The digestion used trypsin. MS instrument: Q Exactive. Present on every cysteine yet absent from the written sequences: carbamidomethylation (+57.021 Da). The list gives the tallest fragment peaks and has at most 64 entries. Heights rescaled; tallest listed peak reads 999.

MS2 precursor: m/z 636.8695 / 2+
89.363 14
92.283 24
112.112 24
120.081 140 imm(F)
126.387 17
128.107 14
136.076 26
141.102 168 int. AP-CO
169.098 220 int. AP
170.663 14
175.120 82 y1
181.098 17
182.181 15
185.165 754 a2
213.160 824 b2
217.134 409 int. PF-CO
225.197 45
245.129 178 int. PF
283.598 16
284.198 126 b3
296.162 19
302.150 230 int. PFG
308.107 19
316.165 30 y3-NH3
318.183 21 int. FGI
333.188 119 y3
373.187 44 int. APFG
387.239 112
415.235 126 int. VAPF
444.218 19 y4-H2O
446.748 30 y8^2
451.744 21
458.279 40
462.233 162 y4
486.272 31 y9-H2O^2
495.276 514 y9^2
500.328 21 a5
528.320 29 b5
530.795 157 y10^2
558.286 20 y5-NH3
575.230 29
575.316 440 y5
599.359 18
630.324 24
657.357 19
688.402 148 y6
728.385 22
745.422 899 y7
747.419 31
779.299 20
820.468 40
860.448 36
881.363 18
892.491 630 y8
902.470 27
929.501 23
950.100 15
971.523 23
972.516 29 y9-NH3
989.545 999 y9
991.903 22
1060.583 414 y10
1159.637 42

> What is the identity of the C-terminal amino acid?
Arginine, i.e. R.

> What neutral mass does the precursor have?
1271.724 Da, which is the difference m/z − 1.00728 multiplied by 2.

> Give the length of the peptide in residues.
The peptide has 12 residues.

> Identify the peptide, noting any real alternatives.
LVAPFGILESAR, probability 0.99

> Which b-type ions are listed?
b2, b3 and b5.

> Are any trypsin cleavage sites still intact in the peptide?
No site was missed.

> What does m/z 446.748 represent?
At m/z 446.748 the ion is y8^2, which denotes the last 8 residues (FGILESAR), charge 2+.

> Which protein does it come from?
ACT domain-containing protein (FUG_LOCUS356271, A0A2H3FG69, Gibberella zeae), residues 266 to 277.